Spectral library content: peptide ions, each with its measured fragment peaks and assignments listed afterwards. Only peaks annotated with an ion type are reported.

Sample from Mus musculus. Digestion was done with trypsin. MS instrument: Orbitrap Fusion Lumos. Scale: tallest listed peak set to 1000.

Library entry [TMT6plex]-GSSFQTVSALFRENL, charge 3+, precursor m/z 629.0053
101.071	170 [immonium Q]
102.055	177 [immonium E]
120.081	1000 [immonium F]
228.134	74 [y2-H2O]
229.118	75 [y2-NH3]
230.170	938 [tag ion]
272.160	74 [int. SAL]
287.192	80 [b1]
374.223	98 [b2]
433.260	100 [a3]
443.245	141 [b3-H2O]
461.256	686 [b3]
531.288	142 [y4]
580.329	267 [a4]
608.324	891 [b4]
661.330	140 [y5-NH3]
678.357	392 [y5]
708.387	94 [a5]
736.383	622 [b5]
791.441	297 [y6]
809.435	98 [a6]
819.412	577 [b6-H2O]
837.429	386 [b6]
862.478	214 [y7]
949.509	962 [y8]
1048.578	150 [y9]
1149.620	95 [y10]
Confidence: 99%

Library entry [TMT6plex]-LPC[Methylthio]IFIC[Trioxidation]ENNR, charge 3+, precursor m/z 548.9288
102.055	29 [immonium E]
112.087	12 [immonium R-NH3]
120.080	804 [immonium F]
158.092	12 [y1-NH3]
175.119	142 [y1]
230.170	116 [tag ion]
233.164	101 [int. IF-CO]
247.057	25 [int. PC[Methylthio]]
261.159	37 [int. IF]
272.135	70 [y2-NH3]
289.161	229 [y2]
315.259	104 [a1]
343.254	509 [b1]
360.141	15 [int. PC[Methylthio]I]
385.194	16 [y3-H2O]
386.178	216 [y3-NH3]
403.204	705 [y3]
440.306	75 [b2]
514.236	79 [y4-H2O]
515.220	156 [y4-NH3]
532.246	631 [y4]
561.308	173 [a3]
589.303	1000 [b3]
665.230	24 [y5-H2O]
666.214	164 [y5-NH3]
674.392	356 [a4]
683.240	156 [y5]
702.387	747 [b4]
779.298	33 [y6-NH3]
796.324	31 [y6]
821.460	66 [a5]
849.455	238 [b5]
Confidence: 90%